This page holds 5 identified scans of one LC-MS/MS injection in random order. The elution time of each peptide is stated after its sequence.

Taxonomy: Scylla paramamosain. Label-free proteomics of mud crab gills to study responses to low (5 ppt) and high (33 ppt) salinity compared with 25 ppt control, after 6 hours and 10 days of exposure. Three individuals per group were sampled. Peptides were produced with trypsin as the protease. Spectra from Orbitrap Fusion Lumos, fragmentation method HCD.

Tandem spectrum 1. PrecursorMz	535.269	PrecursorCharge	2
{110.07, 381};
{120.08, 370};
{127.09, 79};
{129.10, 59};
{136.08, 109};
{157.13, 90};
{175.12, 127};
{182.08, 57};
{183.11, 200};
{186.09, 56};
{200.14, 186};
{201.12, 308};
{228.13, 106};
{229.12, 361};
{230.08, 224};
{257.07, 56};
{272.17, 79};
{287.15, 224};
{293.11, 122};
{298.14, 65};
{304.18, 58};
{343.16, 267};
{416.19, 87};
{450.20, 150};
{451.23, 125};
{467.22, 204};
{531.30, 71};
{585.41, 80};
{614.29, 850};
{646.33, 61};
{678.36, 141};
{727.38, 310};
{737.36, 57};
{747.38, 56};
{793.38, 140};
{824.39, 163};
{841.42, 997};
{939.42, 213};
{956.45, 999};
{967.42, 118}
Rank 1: IDNIFREY
Estimated confidence: 99%
What each peak is:
Imm-F	120.08
Imm-Y	136.08
y1	182.08
internal-NI-CO	200.14
a2	201.12
internal-NI	228.13
b2	229.12
internal-DN	230.08
y2-H2O	293.11
internal-FR	304.18
b3	343.16
y3-NH3	450.20
y3	467.22
internal-NIFR	531.30
y4	614.29
y5	727.38
y6-NH3	824.39
y6	841.42
y7-NH3	939.42
y7	956.45
RT (min): 37.2

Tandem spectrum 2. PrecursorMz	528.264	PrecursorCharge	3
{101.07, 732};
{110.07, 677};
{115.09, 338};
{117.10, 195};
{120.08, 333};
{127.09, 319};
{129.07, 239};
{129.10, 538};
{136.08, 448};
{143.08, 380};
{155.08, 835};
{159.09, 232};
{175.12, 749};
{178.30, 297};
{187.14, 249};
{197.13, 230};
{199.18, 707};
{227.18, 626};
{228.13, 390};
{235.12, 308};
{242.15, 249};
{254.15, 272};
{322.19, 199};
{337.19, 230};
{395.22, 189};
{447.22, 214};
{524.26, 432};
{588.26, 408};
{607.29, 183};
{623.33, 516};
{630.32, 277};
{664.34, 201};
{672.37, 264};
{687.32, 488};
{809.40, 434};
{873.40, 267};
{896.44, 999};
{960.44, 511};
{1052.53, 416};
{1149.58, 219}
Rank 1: AAVQPGVSWVEM[+15.9949]HR
Estimated confidence: 99%
What each peak is:
Imm-Q	101.07
Imm-H	110.07
a2	115.09
b2	143.08
Imm-W	159.09
y1	175.12
b3	242.15
internal-PGV	254.15
y3-CH4SO	395.22
y4-CH4SO	524.26
y4	588.26
y10²⁺	607.29
y5-CH4SO	623.33
y5	687.32
y6-CH4SO	809.40
y6	873.40
y7-CH4SO	896.44
y7	960.44
y9-CH4SO	1052.53
y10-CH4SO	1149.58
RT (min): 26.6

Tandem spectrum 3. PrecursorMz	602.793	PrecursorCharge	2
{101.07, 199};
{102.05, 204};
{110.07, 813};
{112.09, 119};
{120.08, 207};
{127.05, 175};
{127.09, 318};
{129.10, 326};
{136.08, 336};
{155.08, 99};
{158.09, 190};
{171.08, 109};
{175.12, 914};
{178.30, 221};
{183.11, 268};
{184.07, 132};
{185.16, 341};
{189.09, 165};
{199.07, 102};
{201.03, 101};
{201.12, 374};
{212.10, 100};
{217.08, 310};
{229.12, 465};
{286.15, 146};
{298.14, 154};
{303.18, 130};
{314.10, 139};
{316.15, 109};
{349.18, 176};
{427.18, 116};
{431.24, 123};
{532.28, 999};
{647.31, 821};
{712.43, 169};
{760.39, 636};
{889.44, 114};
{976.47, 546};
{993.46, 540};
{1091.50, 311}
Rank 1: LDSELN[+0.9840]TQQR
Estimated confidence: 99%
What each peak is:
Imm-Q	101.07
Imm-E	102.05
Imm-R-NH3	112.09
y1-NH3	158.09
y1	175.12
internal-SE-CO	189.09
internal-SE-H2O	199.07
a2	201.12
internal-SE	217.08
b2	229.12
y2-NH3	286.15
b3-H2O	298.14
y2	303.18
b3	316.15
b4-H2O	427.18
y3	431.24
y4	532.28
y5	647.31
y6	760.39
y7	889.44
y8	976.47
y9	1091.50
RT (min): 16.2

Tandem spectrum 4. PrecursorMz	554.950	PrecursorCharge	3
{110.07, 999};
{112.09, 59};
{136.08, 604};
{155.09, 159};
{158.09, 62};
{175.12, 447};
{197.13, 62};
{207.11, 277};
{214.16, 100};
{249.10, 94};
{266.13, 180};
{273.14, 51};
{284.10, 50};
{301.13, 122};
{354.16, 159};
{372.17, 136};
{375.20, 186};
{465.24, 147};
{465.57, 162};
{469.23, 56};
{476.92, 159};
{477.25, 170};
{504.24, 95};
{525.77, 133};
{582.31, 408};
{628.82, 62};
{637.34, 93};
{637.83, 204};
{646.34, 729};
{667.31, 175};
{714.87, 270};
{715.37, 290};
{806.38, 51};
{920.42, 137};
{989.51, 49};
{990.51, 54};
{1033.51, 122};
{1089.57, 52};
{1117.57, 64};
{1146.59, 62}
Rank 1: AYHQLLNRYEAER
Estimated confidence: 99%
What each peak is:
Imm-H	110.07
Imm-R-NH3	112.09
Imm-Y	136.08
y1-NH3	158.09
y1	175.12
a2	207.11
internal-HQ	266.13
internal-YH-CO	273.14
internal-YH	301.13
b3-H2O	354.16
b3	372.17
y3	375.20
y7²⁺	469.23
y11³⁺	476.92
y11³⁺ 13C	477.25
y4	504.24
y8²⁺	525.77
y9²⁺	582.31
y10-H2O²⁺	637.34
y10-NH3²⁺	637.83
y10²⁺	646.34
y5	667.31
y11²⁺	714.87
y11²⁺ 13C	715.37
y6-NH3	806.38
y7-NH3	920.42
y8-NH3	1033.51
y9-NH3	1146.59
RT (min): 15.4

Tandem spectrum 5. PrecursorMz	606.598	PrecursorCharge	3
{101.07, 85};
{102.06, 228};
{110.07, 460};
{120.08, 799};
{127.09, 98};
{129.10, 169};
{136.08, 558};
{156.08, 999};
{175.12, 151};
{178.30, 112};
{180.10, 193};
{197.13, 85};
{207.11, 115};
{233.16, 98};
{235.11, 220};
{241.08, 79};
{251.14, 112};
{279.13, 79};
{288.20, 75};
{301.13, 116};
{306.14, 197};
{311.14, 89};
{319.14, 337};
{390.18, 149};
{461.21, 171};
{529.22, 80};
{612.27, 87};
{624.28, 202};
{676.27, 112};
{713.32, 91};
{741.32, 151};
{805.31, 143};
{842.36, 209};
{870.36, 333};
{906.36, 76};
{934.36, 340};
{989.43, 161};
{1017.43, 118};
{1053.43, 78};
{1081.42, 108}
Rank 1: ERM[+15.9949]NEEEFIYAAYH
Estimated confidence: 99%
What each peak is:
a1	102.06
Imm-H	110.07
Imm-F	120.08
Imm-Y	136.08
y1	156.08
internal-YA-CO	207.11
internal-YA	235.11
y2-H2O	301.13
internal-YAA	306.14
y2	319.14
y3	390.18
y4	461.21
b4-H2O	529.22
b5-CH4SO	612.27
y5	624.28
b5	676.27
b12-H2O²⁺	741.32
b6	805.31
b7-CH4SO	870.36
a7	906.36
b7	934.36
b8-CH4SO	1017.43
a8	1053.43
b8	1081.42
RT (min): 31.6